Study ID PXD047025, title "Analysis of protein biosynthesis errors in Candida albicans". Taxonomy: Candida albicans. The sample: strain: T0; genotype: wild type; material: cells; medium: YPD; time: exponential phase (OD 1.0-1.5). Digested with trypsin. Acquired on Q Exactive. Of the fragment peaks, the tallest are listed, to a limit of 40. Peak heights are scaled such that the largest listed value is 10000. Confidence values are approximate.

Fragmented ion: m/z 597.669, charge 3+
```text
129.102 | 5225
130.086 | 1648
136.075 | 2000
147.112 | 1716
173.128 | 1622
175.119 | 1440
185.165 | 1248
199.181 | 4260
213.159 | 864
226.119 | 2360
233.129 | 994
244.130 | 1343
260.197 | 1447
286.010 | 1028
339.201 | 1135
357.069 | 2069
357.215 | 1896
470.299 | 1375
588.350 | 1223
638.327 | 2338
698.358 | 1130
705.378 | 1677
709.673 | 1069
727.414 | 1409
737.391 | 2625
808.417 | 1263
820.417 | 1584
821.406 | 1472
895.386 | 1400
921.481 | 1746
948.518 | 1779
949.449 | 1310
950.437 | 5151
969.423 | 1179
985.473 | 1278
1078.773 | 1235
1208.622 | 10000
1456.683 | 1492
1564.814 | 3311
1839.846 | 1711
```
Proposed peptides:
#1 IIDKIPYKDASTGELK - 99%
Mods: none | Formula: C81H135N19O26 | Share of listed intensity explained: 47% | Backbone bonds with an ion: 8 of 15 | From protein: Uncharacterized protein (CAALFM_C202310WA, A0A1D8PGJ9) | Organism: Candida albicans | Measured neutral mass: 1789.985 Da
Labelled peaks: {"y1": 147.112, "y2": 260.197, "y7": 705.378, "y8": 820.417, "y9": 948.518, "y11": 1208.622, "y14": 1564.814, "b4": 470.299, "y1-H2O": 129.102, "y1-NH3": 130.086, "a2": 199.181, "int IDK": 357.215, "Imm-Y": 136.075}